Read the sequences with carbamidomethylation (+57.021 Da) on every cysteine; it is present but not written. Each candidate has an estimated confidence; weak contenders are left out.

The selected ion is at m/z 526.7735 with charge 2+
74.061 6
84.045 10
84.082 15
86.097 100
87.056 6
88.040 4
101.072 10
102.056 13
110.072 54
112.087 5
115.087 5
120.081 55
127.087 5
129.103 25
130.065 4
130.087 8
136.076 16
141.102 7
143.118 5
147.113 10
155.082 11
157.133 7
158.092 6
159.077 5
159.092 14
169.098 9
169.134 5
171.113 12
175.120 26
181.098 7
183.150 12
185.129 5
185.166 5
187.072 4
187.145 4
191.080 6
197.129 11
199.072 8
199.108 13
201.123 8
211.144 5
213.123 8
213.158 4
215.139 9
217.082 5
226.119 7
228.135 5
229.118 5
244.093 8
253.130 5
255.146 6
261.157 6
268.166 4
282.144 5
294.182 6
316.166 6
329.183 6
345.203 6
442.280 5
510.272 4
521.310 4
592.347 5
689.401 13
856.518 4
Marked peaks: 147.113 y1 +K; 261.157 y2 +N; 521.310 y4 +FL; 592.347 y5 +A; 689.401 y6 +P; 345.203 y6²⁺; 217.082 b2 +ES; 129.103 y1-H2O; 130.087 y1-NH3; 199.072 b2-H2O; 102.056 a1; 316.166 FPA internal; 84.045 immonium E-H2O; 84.082 immonium K-NH3; 86.097 immonium L/I; 87.056 immonium N; 120.081 immonium F
Putative peptide: ESFPAFLNK - secure, 99%
Mods: none; Formula: C50H73N11O14; Error: -1.3 ppm; Neutral mass: 1051.532 Da; Order taken from the database: E1-S2, F6-L7

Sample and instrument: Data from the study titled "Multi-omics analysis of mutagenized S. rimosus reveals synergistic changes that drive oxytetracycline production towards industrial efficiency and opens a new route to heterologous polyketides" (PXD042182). Material from Streptomyces rimosus subsp. rimosus was analysed. Sample conditions: material: cells. Protease for the digest: trypsin. Which instrument? Q Exactive HF. Where isotope peaks gave a fragment's charge, it was converted to its singly charged m/z.